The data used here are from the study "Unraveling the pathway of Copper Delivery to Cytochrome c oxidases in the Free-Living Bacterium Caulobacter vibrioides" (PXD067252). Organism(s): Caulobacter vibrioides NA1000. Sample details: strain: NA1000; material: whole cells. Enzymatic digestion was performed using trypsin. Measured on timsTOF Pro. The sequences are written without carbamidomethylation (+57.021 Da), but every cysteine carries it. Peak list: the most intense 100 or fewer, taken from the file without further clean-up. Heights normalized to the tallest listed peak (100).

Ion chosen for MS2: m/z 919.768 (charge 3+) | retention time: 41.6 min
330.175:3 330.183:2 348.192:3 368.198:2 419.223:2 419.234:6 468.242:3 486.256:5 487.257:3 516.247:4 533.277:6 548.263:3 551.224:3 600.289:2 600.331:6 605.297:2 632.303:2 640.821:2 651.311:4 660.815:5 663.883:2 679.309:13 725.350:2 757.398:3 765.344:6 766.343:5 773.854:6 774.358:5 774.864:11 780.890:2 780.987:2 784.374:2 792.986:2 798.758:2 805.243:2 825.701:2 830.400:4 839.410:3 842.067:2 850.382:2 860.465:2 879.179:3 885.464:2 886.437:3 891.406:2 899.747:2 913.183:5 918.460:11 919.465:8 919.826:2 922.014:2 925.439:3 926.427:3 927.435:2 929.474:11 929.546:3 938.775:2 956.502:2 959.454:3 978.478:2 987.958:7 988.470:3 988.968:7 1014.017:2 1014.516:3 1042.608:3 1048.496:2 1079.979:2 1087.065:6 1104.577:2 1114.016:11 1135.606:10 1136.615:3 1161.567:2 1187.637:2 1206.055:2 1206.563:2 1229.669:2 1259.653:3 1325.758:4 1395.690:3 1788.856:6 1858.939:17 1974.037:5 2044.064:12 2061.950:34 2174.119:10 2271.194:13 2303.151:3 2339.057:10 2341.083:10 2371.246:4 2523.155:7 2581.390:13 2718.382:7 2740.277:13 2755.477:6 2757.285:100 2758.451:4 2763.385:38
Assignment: FSLANYSWELPEGGAPHGEDPLDGAK (strong)
PTMs: none | Theoretical neutral mass: 2756.2718 Da | Cleavages seen: 12 of 25 | Neutral mass: 2756.282 Da | Order taken from the database: F1-S2, P11-E12, G14-D20, P21-K26
Explained peaks: 330.183 b3-18 | 348.192 b3 | 419.234 b4 | 486.256 y5-17 | 487.257 y5-17 13C | 516.247 b5-17 | 533.277 b5 | 551.224 internal-NYSW | 600.331 y6 | 632.303 y13^2+ | 660.815 y14^2+ | 679.309 b6-17 | 765.344 b7-18 | 766.343 b7-18 13C | 773.854 y16^2+ | 774.358 y16^2+ 13C | 830.400 y17^2+ | 987.958 y19^2+ | 1788.856 y18 | 2061.950 y20 | 2339.057 y22 | 2523.155 y24 | 2757.285 p